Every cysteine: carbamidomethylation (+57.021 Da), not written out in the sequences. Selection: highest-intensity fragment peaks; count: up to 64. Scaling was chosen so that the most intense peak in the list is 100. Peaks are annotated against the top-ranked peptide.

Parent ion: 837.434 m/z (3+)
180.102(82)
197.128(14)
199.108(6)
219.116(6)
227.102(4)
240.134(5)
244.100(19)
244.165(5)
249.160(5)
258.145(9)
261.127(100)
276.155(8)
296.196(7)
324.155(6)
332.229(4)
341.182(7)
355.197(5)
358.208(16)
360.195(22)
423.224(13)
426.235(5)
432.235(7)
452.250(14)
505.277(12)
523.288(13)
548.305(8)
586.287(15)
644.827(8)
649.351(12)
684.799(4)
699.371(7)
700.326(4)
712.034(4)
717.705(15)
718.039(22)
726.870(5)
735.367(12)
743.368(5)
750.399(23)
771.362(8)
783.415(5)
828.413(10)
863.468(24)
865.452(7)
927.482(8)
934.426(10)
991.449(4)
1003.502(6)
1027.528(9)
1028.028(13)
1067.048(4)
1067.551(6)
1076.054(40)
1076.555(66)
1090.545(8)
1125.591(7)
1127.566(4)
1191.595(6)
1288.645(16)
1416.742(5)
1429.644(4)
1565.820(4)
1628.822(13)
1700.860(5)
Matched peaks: 276.16 is y2 +EK | 423.22 is y3 +F | 586.29 is y4 +Y | 699.37 is y5 +I | 828.41 is y6 +E | 927.48 is y7 +V | 1090.55 is y8 +Y | 1191.60 is y9 +T | 1288.65 is y10 +P | 644.83 is y10 2+ | 1416.74 is y11 +K | 1628.82 is y13 +PD | 1027.53 is y17 2+ | 1076.05 is y18 2+ +P | 717.71 is y18 3+ | 1125.59 is y19 2+ +V | 261.13 is b2 +LM[Oxidation] | 360.20 is b3 +V | 258.15 is y2-H2O | 341.18 is y5-H2O 2+ | 1067.05 is y18-H2O 2+ | 1067.55 is y18-NH3 2+ | 197.13 is b2-CH4SO | 296.20 is b3-CH4SO | 865.45 is b8-NH3 | 199.11 is int. PT | 227.10 is int. PE | 324.16 is int. PPE | 355.20 is int. PEK | 426.24 is int. PEKA | 452.25 is int. PPEK | 523.29 is int. PPEKA | 718.04 is y18 3+ iso1 | 1028.03 is y17 2+ iso1 | 1076.56 is y18 2+ iso1
Possible identities:
1) LM[Oxidation]VPPEKAPDKPTYVEIYFEK, near certain
Mods: oxidation on M2
Formula: C118H180N24O34S
Share of listed intensity explained: 62%
Bonds covered: 14 of 20
Protein match: Argininosuccinate synthase (argG, A3DBU1)
Species: Acetivibrio thermocellus
Measured neutral mass: 2509.280 Da

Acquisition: Digestion enzyme: trypsin. Run on Q Exactive, fragmented with HCD.